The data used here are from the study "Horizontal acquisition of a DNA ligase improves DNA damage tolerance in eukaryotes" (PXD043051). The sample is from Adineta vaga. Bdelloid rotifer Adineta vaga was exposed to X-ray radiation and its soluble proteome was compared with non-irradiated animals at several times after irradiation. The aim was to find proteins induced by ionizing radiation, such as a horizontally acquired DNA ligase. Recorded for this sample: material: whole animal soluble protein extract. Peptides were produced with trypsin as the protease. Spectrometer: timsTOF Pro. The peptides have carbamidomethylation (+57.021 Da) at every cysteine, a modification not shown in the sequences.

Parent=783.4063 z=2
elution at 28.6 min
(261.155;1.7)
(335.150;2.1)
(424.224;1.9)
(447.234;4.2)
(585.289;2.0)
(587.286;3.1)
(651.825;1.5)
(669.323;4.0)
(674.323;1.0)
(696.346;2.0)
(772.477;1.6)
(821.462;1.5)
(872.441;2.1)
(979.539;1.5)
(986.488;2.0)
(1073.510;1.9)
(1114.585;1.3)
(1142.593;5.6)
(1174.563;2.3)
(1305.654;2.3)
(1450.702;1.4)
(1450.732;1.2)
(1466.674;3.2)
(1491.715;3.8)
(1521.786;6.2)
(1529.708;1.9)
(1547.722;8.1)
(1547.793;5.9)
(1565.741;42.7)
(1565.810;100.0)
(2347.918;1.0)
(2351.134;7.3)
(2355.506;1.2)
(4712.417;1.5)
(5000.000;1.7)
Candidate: TPRPQQLASYYNK, probability 0.90
Mods: none; Molecular formula: C70H108N20O21; Explained intensity: 52%; Order taken from the database: T1-Q5, Q6-L7, N12-K13
Peak annotations: 261.155 y2 | 424.224 y3 | 587.286 y4 | 674.323 y5 | 821.462 b7 | 979.539 b9 | 986.488 y8 | 1142.593 b10 | 1305.654 b11 | 1565.810 prec